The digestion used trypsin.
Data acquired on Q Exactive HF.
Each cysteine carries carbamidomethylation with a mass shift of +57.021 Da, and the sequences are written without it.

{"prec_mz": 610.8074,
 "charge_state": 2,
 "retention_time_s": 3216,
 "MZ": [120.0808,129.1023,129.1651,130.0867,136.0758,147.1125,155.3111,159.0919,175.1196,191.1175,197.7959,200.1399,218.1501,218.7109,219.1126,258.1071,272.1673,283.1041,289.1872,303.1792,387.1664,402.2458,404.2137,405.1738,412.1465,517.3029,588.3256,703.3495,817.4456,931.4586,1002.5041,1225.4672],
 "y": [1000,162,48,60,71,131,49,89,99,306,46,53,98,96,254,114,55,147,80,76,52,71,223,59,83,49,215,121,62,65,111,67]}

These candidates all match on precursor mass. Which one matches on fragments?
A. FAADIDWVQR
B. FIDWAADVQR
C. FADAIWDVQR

Choice A (FAADIDWVQR).

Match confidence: very high, 99%
Fragment assignments:
- 120.08: immonium F
- 159.09: immonium W
- 175.12: y1
- 191.12: a2
- 219.11: b2
- 258.11: internal-AAD
- 303.18: y2
- 387.17: b4-18
- 402.25: y3
- 405.17: b4
- 588.33: y4
- 703.35: y5
- 931.46: y7
- 1002.50: y8